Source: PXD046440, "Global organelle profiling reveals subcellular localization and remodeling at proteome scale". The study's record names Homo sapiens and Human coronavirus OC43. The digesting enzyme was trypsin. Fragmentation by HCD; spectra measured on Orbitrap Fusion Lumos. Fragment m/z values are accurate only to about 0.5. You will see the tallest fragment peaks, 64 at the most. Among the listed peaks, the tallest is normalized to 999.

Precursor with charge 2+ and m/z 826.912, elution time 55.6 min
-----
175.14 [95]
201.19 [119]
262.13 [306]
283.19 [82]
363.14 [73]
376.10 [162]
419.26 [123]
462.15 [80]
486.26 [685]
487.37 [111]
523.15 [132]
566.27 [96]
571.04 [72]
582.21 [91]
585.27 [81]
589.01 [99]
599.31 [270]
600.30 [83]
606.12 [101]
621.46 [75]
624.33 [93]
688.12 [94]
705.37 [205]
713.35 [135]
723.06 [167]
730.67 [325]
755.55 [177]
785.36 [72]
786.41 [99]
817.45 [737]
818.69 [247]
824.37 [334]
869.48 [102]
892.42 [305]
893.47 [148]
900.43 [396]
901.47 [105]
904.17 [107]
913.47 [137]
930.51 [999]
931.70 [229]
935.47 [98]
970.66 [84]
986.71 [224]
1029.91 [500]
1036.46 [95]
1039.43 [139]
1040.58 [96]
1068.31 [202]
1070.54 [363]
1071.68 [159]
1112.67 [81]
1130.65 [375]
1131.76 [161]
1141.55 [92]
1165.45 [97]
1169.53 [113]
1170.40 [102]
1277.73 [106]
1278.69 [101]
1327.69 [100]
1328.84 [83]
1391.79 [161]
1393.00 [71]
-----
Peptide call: TC[Carbamidomethyl]NM[Oxidation]TVLSMLPTLR
Confidence: 99%
Modifications: carbamidomethylation on C2 and oxidation on M4; Chemical formula: C68H121N19O22S3; Calculated monoisotopic mass: 1651.8096 Da; Cleavages seen: 10 of 13; Order not fixed by the main ion series: T1-C2, P11-L13
Peak labels:
* 175.14 = y1
* 262.13 = b2
* 376.10 = b3
* 486.26 = y4
* 487.37 = y4 isotope
* 523.15 = b4
* 599.31 = y5
* 600.30 = y5 isotope
* 606.12 = b5-H2O
* 624.33 = b5
* 705.37 = b6-H2O
* 713.35 = y6-NH3
* 723.06 = b6
* 730.67 = y6
* 817.45 = y7
* 913.47 = y8-NH3
* 930.51 = y8
* 931.70 = y8 isotope
* 1029.91 = y9
* 1036.46 = b9-H2O
* 1112.67 = y10-H2O
* 1130.65 = y10
* 1131.76 = y10 isotope
* 1277.73 = y11
* 1278.69 = y11 isotope
* 1391.79 = y12